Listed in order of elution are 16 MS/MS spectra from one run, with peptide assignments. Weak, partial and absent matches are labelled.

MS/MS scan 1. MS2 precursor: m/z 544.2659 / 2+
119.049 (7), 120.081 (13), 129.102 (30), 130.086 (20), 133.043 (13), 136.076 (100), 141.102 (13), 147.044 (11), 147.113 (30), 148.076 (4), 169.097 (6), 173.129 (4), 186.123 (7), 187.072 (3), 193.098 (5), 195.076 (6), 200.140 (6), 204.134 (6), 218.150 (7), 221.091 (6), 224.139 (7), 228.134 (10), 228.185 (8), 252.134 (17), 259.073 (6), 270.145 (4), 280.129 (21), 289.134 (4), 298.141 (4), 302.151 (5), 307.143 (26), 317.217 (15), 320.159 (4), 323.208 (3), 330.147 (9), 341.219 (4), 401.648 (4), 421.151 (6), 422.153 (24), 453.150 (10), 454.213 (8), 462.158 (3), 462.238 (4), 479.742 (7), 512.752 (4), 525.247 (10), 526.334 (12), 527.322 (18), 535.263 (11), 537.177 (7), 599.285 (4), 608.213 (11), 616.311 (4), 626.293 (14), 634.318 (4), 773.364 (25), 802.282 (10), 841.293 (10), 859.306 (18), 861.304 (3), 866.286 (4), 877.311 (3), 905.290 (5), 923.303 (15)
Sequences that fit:
1) EK[Carbamidomethyl]FTAFC[Carbamidomethyl]K | more likely than not, 65%
2) [Carbamidomethyl]-EKFTAFC[Carbamidomethyl]K | less likely, 5%
Interpreted peaks for the first candidate:
120.081 immonium F
129.102 y1-H2O
130.086 y1-NH3
133.043 immonium C(cam)
147.113 y1
289.134 y2-H2O
298.141 b2-NH3
302.151 int(FTA-H2O)
307.143 y2
320.159 int(FTA)
454.213 y3
462.238 b3
479.742 y7²⁺
525.247 y4
535.263 parent-H2O²⁺
616.311 b5-H2O
626.293 y5
634.318 b5
773.364 y6

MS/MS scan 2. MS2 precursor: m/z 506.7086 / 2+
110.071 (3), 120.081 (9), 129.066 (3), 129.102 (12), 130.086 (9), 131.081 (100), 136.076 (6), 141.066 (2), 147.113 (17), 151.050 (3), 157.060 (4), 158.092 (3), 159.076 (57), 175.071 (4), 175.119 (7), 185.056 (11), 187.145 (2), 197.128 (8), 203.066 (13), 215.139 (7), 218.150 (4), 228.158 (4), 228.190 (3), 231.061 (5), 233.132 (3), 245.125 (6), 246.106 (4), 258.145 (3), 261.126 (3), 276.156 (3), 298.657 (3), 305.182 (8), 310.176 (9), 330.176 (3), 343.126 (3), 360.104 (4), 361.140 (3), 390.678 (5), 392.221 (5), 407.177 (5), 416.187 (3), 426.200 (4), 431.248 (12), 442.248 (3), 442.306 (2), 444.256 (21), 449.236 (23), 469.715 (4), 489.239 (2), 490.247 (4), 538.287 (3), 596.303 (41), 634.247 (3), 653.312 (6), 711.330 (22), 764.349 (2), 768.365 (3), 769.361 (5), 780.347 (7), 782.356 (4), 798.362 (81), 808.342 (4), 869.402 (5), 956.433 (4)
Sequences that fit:
1) DDEDDIYK | highly likely, 85%
Interpreted peaks:
129.102 y1-H2O
130.086 y1-NH3
136.076 immonium Y
147.113 y1
203.066 a2
231.061 b2
310.176 y2
360.104 b3
538.287 y4
653.312 y5
764.349 y6-H2O
782.356 y6

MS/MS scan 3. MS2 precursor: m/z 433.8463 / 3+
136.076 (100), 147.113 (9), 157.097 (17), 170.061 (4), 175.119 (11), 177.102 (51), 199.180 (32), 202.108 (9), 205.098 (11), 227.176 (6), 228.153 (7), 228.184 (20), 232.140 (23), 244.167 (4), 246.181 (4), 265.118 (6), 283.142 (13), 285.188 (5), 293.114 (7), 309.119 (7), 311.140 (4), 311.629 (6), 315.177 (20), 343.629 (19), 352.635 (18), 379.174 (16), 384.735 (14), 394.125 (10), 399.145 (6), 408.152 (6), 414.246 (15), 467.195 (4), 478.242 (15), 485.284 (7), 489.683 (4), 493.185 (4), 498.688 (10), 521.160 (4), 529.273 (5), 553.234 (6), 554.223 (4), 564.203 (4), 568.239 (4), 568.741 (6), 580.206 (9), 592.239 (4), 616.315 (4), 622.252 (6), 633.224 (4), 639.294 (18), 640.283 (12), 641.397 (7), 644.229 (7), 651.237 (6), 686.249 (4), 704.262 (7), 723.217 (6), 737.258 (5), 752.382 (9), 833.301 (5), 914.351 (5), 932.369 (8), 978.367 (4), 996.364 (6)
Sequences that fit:
1) VGFYESDVM[Oxidation]GR with an aluminium ion in place of three protons (+23.958 Da); the site is not settled | highly likely, 90%
Interpreted peaks:
136.076 immonium Y
157.097 b2
175.119 y1
232.140 y2
309.119 y5²⁺
315.177 y3-CH4SO
343.629 y6-H2O²⁺
352.635 y6²⁺
379.174 y3
408.152 y7-H2O²⁺
414.246 y4-CH4SO
478.242 y4
489.683 y8-H2O²⁺
498.688 y8²⁺
553.234 y5-CH4SO
686.249 y6-H2O
704.262 y6
833.301 y7
932.369 y8-CH4SO
978.367 y8-H2O
996.364 y8

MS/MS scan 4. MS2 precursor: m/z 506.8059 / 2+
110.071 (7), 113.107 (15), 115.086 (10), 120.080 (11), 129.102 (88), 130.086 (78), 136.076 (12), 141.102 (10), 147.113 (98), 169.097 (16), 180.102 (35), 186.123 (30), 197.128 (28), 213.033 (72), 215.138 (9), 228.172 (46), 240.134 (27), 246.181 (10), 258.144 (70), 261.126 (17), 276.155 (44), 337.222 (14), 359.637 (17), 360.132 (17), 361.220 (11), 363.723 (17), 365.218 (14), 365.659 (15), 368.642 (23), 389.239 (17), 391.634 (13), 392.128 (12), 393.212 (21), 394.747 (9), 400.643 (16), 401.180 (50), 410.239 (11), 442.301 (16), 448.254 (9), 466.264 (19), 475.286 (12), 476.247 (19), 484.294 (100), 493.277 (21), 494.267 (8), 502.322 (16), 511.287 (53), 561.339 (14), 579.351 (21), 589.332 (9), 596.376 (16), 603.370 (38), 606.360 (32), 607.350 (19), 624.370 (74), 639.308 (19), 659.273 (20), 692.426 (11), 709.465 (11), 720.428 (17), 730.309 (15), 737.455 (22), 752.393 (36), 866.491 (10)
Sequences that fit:
1) [Acetyl]-QIVQLIEK | about even, 50%
Interpreted peaks:
129.102 y1-H2O
130.086 y1-NH3
147.113 y1
258.144 y2-H2O
276.155 y2
365.218 b3-H2O
389.239 y3
493.277 b4-H2O
502.322 y4
511.287 b4
596.376 a5
606.360 b5-H2O
607.350 b5-NH3
624.370 b5
709.465 a6
720.428 b6-NH3
737.455 b6
866.491 b7

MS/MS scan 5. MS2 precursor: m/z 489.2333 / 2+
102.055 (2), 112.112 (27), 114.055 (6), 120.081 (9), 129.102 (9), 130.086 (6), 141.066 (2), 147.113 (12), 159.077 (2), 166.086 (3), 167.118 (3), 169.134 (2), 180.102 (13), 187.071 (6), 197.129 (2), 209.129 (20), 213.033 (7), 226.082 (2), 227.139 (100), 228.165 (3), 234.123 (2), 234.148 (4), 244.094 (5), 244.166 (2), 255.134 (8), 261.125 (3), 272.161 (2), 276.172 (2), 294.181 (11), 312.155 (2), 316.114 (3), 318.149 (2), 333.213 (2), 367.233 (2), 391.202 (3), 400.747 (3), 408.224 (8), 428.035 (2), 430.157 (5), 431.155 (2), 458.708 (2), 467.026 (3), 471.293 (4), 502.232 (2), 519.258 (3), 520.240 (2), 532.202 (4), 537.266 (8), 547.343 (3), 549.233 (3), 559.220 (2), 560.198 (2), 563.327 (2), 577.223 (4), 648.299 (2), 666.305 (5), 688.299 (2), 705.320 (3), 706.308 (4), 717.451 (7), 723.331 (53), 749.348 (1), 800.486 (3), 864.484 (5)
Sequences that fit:
1) [Delta:H(2)C(2)]-DLGEENFK | highly likely, 85%
Interpreted peaks:
102.055 immonium E
114.055 a1
120.081 immonium F
129.102 y1-H2O
130.086 y1-NH3
147.113 y1
159.077 int(GE-CO)
187.071 int(GE)
226.082 int(EN-H2O)
227.139 a2
244.094 int(EN)
255.134 b2
276.172 y2-H2O
294.181 y2
312.155 b3
316.114 int(GEE)
391.202 y3-NH3
408.224 y3
430.157 int(GEEN)
519.258 y4-H2O
520.240 y4-NH3
537.266 y4
648.299 y5-H2O
666.305 y5
705.320 y6-H2O
706.308 y6-NH3
723.331 y6

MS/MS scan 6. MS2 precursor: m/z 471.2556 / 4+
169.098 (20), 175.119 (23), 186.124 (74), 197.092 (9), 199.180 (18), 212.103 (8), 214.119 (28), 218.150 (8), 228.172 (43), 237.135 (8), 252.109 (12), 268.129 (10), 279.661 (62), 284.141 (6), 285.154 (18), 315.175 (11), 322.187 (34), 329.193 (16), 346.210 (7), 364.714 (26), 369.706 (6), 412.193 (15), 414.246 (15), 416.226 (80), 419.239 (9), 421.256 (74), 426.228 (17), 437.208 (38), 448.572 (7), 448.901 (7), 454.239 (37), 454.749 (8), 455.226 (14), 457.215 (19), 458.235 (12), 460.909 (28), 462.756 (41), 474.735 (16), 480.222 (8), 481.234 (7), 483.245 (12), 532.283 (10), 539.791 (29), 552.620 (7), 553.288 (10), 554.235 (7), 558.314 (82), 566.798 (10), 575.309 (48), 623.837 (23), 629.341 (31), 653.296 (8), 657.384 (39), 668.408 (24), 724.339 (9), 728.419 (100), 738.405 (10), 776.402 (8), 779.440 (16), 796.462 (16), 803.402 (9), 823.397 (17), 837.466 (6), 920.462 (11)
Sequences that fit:
1) ILGGHLDAK[Carbamidomethyl]GSFPWQAK | less likely, 25%
2) ILGGH[Carbamidomethyl]LDAKGSFPWQAK | less likely, 5%
Interpreted peaks for the first candidate:
199.180 a2
218.150 y2
315.175 y5²⁺
346.210 y3
532.283 y4
552.620 y15³⁺
553.288 y9²⁺
629.341 y5
776.402 y6
920.462 y8

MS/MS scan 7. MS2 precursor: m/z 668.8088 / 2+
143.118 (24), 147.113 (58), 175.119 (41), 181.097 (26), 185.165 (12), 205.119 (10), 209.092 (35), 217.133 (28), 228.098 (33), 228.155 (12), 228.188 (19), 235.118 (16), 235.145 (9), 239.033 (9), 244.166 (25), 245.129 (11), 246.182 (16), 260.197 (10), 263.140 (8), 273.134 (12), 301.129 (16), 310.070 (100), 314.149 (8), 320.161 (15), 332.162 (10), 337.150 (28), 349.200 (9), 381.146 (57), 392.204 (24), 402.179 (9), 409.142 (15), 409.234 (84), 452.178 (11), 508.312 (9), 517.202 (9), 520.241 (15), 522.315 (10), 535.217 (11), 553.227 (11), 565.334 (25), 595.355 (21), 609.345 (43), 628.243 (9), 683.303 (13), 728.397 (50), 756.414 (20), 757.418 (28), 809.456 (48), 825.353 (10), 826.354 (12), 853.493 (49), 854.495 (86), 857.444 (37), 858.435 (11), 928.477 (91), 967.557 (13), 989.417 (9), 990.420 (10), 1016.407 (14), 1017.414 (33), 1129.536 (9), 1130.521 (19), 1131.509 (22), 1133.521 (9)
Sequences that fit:
1) SC[Trioxidation]AVAEYGVYVK | highly likely, 90%
Interpreted peaks:
147.113 y1
239.033 b2
246.182 y2
310.070 b3
320.161 int(YGV)
381.146 a4
409.142 b4
508.312 y4
565.334 y5
728.397 y6
857.444 y7
928.477 y8

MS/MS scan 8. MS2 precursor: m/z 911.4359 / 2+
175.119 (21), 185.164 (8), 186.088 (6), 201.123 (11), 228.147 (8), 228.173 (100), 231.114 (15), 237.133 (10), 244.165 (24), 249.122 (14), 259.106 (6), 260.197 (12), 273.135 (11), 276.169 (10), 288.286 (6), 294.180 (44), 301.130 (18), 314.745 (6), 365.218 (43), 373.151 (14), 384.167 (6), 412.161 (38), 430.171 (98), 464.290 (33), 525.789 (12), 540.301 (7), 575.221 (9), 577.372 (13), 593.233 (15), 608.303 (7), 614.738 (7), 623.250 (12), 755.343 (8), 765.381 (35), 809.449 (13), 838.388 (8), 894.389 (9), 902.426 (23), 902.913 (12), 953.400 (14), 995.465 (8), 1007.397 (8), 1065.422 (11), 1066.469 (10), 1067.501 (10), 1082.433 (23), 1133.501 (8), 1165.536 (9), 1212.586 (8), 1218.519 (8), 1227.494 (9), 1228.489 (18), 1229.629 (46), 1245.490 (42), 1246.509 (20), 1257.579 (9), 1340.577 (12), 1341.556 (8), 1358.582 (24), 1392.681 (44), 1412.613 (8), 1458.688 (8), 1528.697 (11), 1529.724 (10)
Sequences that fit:
1) EYHYGNNFGYIVAFK | almost certain, 99%
Interpreted peaks:
273.135 int(YH-CO)
276.169 y2-H2O
294.180 y2
301.130 int(YH)
365.218 y3
412.161 b3-H2O
430.171 b3
464.290 y4
575.221 b4-H2O
577.372 y5
593.233 b4
614.738 b10-NH3²⁺
623.250 b10²⁺
765.381 y13²⁺
838.388 b14²⁺
902.426 parent-H2O²⁺
902.913 parent-NH3²⁺
1007.397 b8-H2O
1065.422 b9-NH3
1082.433 b9
1212.586 y11-NH3
1227.494 b10-H2O
1229.629 y11
1245.490 b10
1340.577 b11-H2O
1341.556 b11-NH3
1358.582 b11
1392.681 y12
1528.697 b13

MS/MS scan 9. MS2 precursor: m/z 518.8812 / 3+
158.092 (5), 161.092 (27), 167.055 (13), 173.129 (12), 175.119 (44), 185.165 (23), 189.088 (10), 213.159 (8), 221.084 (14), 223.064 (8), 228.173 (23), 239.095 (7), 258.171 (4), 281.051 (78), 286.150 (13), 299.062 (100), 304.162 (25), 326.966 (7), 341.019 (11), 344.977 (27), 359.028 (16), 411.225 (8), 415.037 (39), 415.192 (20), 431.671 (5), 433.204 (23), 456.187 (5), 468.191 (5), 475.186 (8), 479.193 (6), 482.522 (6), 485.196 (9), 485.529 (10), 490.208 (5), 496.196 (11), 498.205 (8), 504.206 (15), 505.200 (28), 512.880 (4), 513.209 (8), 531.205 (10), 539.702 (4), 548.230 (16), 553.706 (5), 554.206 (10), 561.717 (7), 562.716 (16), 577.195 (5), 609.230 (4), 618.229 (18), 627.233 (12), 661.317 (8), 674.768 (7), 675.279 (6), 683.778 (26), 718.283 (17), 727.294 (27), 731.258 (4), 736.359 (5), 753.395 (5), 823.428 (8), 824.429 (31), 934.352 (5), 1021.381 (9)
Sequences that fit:
1) TSLEDFYLDEER plus a calcium ion in place of two protons (+37.947 Da), site not determined | highly likely, 90%
Interpreted peaks:
158.092 y1-NH3
161.092 a2
175.119 y1
189.088 b2
286.150 y2-H2O
304.162 y2
415.192 y3-H2O
433.204 y3
456.187 y10³⁺
485.196 y11³⁺
485.529 y11³⁺ iso1
512.880 parent-H2O³⁺
513.209 parent-NH3³⁺
531.205 y4-NH3
548.230 y4
553.706 y8-H2O²⁺
554.206 y8-NH3²⁺
562.716 y8²⁺
577.195 int(D[Cation:Ca]FYL)
618.229 y9-H2O²⁺
627.233 y9²⁺
661.317 y5
674.768 y10-H2O²⁺
683.778 y10²⁺
718.283 y11-H2O²⁺
727.294 y11²⁺
731.258 b6

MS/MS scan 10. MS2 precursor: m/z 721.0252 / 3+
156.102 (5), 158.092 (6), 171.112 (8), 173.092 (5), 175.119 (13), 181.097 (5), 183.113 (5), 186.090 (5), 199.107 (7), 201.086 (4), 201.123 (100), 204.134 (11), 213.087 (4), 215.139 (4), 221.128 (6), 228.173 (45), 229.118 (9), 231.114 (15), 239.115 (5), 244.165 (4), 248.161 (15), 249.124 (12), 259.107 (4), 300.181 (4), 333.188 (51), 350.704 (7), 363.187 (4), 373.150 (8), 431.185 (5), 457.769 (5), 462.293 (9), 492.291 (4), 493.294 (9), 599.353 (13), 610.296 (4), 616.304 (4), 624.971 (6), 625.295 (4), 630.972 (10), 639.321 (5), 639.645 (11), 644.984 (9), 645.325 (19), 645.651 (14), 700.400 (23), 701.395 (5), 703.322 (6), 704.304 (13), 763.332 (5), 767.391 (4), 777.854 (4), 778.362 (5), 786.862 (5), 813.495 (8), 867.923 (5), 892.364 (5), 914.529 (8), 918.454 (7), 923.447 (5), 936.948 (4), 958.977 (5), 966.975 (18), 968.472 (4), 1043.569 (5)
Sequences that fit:
1) DIPTNSPELEETLTHTITK, carrying a sodium ion in place of a proton (+21.982 Da) at an undetermined site | highly likely, 90%
Interpreted peaks:
201.123 a2
229.118 b2
248.161 y2
300.181 y5²⁺
350.704 y6²⁺
457.769 y8²⁺
462.293 y4
599.353 y5
644.984 y17³⁺
645.325 y17³⁺ iso1
700.400 y6
767.391 y13²⁺
867.923 y15²⁺
914.529 y8
918.454 y16²⁺
966.975 y17²⁺
1043.569 y9

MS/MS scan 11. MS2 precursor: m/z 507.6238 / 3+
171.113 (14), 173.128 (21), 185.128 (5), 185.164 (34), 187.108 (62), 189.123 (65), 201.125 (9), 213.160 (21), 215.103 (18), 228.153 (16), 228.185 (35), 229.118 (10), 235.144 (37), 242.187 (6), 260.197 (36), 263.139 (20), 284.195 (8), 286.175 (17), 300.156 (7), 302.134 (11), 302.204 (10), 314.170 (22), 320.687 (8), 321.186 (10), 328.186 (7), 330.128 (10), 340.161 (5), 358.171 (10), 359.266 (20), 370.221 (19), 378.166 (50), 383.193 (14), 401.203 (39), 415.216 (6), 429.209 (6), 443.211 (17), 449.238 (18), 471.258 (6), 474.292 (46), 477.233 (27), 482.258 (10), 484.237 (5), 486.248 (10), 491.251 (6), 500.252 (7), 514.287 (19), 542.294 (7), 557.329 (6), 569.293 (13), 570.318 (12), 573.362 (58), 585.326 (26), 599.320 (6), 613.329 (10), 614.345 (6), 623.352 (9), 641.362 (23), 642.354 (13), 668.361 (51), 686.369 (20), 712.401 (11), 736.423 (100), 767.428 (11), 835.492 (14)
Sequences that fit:
1) VK[Carboxymethyl]DLATVYVDVLK | more likely than not, 75%
Interpreted peaks:
242.187 y2-H2O
260.197 y2
286.175 b2
300.156 int(DLA)
314.170 int(VDV)
328.186 int(DVL)
359.266 y3
378.166 int(YVD)
383.193 b3-H2O
401.203 b3
415.216 int(K[Carboxymethyl]DL)
474.292 y4
477.233 int(VYVD)
514.287 b4
557.329 a5
573.362 y5
585.326 b5
668.361 b6-H2O
686.369 b6
736.423 y6
767.428 b7-H2O
835.492 y7

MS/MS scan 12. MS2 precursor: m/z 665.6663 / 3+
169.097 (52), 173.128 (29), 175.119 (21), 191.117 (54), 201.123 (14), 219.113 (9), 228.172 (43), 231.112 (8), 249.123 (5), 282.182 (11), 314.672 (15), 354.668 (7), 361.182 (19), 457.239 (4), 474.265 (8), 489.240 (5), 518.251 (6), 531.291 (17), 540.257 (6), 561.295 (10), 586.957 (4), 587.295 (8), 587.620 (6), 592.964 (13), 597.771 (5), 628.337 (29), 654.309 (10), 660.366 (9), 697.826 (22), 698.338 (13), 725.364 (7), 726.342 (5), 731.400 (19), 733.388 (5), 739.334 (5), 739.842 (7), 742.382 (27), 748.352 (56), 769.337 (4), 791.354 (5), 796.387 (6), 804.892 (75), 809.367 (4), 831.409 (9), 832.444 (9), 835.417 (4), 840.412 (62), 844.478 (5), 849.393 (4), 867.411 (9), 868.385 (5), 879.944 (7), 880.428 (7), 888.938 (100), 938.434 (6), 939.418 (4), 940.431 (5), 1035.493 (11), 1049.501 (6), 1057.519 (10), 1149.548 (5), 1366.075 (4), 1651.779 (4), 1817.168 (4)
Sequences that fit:
1) AFPALTSLDLSDNPGLGER with a sodium ion in place of a proton (+21.982 Da) (unlocalised) | highly likely, 90%
Interpreted peaks:
169.097 int(PA)
173.128 int(SL-CO)
175.119 y1
191.117 a2
201.123 int(SL)
219.113 b2
282.182 int(PAL)
314.672 y6²⁺
361.182 y3
457.239 y4-NH3
474.265 y4
531.291 y5
592.964 y17³⁺
597.771 y11²⁺
628.337 y6
654.309 y12²⁺
697.826 y13²⁺
725.364 y7-NH3
739.842 y14-NH3²⁺
742.382 y7
748.352 y14²⁺
796.387 y15-NH3²⁺
804.892 y15²⁺
831.409 y16-H2O²⁺
840.412 y16²⁺
879.944 y17-H2O²⁺
880.428 y17-NH3²⁺
888.938 y17²⁺
1057.519 y10

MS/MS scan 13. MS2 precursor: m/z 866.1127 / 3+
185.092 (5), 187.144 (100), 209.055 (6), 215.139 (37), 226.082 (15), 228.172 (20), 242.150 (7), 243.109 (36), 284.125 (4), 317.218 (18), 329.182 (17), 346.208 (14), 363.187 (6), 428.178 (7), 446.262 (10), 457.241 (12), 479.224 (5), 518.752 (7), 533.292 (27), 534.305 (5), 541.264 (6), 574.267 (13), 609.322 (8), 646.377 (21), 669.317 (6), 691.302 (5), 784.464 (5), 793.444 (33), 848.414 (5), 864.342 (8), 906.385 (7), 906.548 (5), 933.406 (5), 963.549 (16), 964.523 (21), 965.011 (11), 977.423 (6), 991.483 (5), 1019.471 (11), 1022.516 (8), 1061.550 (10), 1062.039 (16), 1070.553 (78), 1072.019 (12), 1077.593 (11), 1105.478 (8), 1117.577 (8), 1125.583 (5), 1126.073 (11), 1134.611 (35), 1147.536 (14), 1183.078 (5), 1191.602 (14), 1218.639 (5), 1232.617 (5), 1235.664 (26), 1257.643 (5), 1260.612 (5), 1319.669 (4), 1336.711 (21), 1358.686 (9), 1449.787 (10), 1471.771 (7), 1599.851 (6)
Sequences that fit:
1) TLNQPDSQLQLTTGNGLFLSEGLK with a sodium ion in place of a proton (+21.982 Da); the site is not settled | highly likely, 90%
Interpreted peaks:
187.144 a2
215.139 b2
242.150 int(QL)
243.109 int(NQ)
317.218 y3
329.182 b3
446.262 y4
457.241 b4
533.292 y5
646.377 y6
691.302 b6
793.444 y7
906.385 b8
963.549 y9
991.483 a9
1019.471 b9
1061.550 y20-H2O²⁺
1062.039 y20-NH3²⁺
1070.553 y20²⁺
1077.593 y10
1117.577 y11-NH3
1125.583 y21-H2O²⁺
1126.073 y21-NH3²⁺
1134.611 y11
1147.536 b10
1183.078 y22-NH3²⁺
1191.602 y22²⁺
1218.639 y12-NH3
1232.617 a11
1235.664 y12
1260.612 b11
1336.711 y13
1449.787 y14

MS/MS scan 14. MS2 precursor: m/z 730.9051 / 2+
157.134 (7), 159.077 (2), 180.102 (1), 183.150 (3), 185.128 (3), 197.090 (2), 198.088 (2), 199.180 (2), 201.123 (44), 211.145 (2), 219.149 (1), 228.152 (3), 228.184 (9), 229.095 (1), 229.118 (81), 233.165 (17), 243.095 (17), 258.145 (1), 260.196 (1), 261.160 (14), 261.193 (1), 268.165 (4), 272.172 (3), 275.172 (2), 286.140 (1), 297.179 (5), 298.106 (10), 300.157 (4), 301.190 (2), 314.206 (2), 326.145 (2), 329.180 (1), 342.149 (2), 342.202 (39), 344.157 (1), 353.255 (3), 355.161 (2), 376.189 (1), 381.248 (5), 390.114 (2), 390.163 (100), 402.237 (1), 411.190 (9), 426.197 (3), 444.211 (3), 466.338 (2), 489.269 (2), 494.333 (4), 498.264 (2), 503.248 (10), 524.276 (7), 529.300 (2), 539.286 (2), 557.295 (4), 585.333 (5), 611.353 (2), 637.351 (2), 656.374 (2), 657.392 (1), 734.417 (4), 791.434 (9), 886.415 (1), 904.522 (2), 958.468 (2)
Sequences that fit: none found

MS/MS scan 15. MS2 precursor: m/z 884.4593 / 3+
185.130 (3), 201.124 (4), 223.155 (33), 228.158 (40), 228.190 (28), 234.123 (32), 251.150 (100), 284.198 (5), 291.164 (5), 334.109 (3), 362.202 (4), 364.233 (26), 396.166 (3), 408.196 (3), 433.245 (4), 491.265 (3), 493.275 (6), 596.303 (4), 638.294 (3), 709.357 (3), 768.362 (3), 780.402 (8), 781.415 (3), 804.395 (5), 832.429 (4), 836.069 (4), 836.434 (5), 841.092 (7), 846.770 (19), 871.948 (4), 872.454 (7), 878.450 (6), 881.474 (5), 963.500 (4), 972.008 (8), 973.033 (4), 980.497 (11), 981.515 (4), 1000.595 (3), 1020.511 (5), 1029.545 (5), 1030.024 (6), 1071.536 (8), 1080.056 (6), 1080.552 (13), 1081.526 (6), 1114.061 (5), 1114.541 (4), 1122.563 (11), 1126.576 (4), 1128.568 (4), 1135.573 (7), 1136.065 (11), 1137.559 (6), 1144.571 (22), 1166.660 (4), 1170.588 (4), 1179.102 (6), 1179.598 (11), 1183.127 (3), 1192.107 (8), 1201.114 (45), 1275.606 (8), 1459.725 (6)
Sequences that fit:
1) LHLETDSLALVALGALDTALYAAGSK and a calcium ion in place of two protons (+37.947 Da), position not fixed by the fragments | highly likely, 90%
Interpreted peaks:
185.130 int(LA)
201.124 int(SL)
223.155 a2
251.150 b2
284.198 int(ALV)
291.164 y3
362.202 y4
364.233 b3
433.245 y5
493.275 b4
596.303 y6
638.294 y13²⁺
709.357 b6
836.434 y17²⁺
846.770 y25³⁺
871.948 y18²⁺
872.454 y18²⁺ iso1
878.450 parent-H2O³⁺
881.474 y9
963.500 y20-NH3²⁺
972.008 b19²⁺
980.497 b9
1020.511 y21-H2O²⁺
1029.545 y21²⁺
1071.536 y22-NH3²⁺
1080.056 y22²⁺
1080.552 y22²⁺ iso1
1135.573 y23-H2O²⁺
1136.065 y23-NH3²⁺
1144.571 y23²⁺
1192.107 y24-H2O²⁺
1201.114 y24²⁺
1275.606 y13
1459.725 y15

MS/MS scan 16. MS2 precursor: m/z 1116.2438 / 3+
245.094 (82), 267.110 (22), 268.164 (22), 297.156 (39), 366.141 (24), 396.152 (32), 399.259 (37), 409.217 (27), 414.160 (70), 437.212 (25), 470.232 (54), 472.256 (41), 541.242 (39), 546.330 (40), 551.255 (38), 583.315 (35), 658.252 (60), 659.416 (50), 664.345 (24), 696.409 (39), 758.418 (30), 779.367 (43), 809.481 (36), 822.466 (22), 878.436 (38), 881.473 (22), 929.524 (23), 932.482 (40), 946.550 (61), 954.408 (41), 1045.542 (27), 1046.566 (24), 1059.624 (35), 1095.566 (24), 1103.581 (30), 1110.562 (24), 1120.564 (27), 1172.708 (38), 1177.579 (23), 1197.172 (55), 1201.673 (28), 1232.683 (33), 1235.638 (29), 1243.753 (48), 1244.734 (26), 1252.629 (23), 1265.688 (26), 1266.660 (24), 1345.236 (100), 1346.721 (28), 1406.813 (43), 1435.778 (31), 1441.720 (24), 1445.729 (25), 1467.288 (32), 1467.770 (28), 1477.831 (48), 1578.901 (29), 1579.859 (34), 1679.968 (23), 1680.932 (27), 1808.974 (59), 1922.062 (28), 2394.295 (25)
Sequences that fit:
1) NPSDPM[Oxidation]PQAPALW[Trp->Kynurenin]IETTAYALLHLLLHEGK | more likely than not, 75%
2) NPSDP[Oxidation]MPQAPALW[Trp->Kynurenin]IETTAYALLHLLLHEGK | less likely, 10%
Interpreted peaks for the first candidate:
245.094 int(PM[Oxidation])
267.110 int(HE)
297.156 int(PQA)
396.152 b4-H2O
414.160 b4
437.212 int(LHEG)
470.232 y4
472.256 int(PALW[Trp->Kynurenin])
541.242 int(PM[Oxidation]PQA)
583.315 y5
658.252 b6
696.409 y6
809.481 y7
929.524 y8-NH3
946.550 y8
954.408 b9
1059.624 y9
1110.562 parent-NH3³⁺
1172.708 y10
1197.172 y21²⁺
1232.683 y22²⁺
1243.753 y11
1345.236 y24²⁺
1406.813 y12
1467.288 y26²⁺
1477.831 y13
1578.901 y14
1679.968 y15
1808.974 y16
1922.062 y17

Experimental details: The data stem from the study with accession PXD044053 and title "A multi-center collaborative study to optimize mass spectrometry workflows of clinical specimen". The sample was taken from Homo sapiens. The peptides come from proteins digested with trypsin. Fragmentation was carried out by HCD.